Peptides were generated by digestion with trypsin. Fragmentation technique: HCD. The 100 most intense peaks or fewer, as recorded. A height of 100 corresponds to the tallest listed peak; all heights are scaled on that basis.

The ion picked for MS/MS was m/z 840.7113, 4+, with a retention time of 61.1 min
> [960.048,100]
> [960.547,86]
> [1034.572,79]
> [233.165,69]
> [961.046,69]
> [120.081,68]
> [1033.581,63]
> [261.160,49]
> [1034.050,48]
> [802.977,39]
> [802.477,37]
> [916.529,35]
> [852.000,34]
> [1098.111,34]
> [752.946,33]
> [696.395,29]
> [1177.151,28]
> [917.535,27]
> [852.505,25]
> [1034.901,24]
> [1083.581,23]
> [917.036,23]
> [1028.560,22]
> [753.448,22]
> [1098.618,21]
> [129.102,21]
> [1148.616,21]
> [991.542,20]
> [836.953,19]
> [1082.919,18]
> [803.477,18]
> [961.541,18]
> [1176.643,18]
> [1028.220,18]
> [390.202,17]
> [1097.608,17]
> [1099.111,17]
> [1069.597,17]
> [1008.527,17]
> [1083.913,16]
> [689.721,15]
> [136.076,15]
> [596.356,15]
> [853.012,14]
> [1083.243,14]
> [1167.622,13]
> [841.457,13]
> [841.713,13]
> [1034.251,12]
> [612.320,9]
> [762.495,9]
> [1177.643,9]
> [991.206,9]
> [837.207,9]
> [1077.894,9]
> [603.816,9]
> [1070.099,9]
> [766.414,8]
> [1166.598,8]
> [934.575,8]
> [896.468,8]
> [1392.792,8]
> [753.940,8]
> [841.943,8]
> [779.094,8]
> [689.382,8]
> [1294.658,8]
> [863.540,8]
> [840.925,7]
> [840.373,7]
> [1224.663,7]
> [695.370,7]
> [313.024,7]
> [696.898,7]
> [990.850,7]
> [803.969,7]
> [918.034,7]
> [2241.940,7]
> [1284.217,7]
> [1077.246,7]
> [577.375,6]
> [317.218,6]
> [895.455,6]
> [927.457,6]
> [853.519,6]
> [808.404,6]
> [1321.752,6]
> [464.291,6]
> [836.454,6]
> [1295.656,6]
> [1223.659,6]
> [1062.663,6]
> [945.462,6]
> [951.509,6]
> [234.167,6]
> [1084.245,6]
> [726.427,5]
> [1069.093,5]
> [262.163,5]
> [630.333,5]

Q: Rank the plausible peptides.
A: IFEFKETLGTGAFSEVVLAEEKATGKLFAVK [99%]

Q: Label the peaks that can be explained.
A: {"120.081": "Imm-F", "129.102": "y1-18", "233.165": "a2", "234.167": "a2 iso1", "261.160": "b2", "262.163": "b2 iso1", "317.218": "y3", "390.202": "b3", "464.291": "y4", "577.375": "y5", "596.356": "y11^2", "603.816": "b11-17^2", "612.320": "b11^2", "689.382": "y19^3", "689.721": "y19^3 iso1", "696.395": "y13^2", "696.898": "y13^2 iso1", "752.946": "y14^2", "753.448": "y14^2 iso1", "762.495": "y7", "802.477": "y15^2", "802.977": "y15^2 iso1", "803.477": "y15^2 iso2", "836.454": "precursor-17^4", "852.000": "y16^2", "852.505": "y16^2 iso1", "853.012": "y16^2 iso2", "853.519": "y16^2 iso3", "863.540": "y8", "895.455": "b7", "916.529": "y17^2", "917.036": "y17^2 iso1", "917.535": "y17^2 iso2", "918.034": "y17^2 iso3", "934.575": "y9", "960.048": "y18^2", "960.547": "y18^2 iso1", "961.046": "y18^2 iso2", "961.541": "y18^2 iso3", "1008.527": "b8", "1033.581": "y19^2", "1062.663": "y10", "1069.093": "y20^2", "1082.919": "y30^3", "1097.608": "y21^2", "1098.111": "y21^2 iso1", "1098.618": "y21^2 iso2", "1099.111": "y21^2 iso3", "1148.616": "b10-18", "1166.598": "b10", "1167.622": "y23-18^2", "1176.643": "y23^2", "1177.151": "y23^2 iso1", "1177.643": "y23^2 iso2", "1224.663": "y24-17^2", "1294.658": "b12", "1295.656": "b12 iso1"}

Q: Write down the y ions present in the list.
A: y3, y4, y5, y7, y8, y9, y10, y11, y13, y14, y15, y16, y17, y18, y19, y20, y21, y23 and y30.

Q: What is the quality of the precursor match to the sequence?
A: Referenced to the computed m/z of 840.7089, the error is +2.9 ppm.

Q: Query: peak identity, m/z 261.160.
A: The ion at m/z 261.160 is b2, corresponding to the first 2 residues (IF), charge 1+.

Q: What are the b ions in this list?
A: b2, b3, b7, b8, b10, b11 and b12.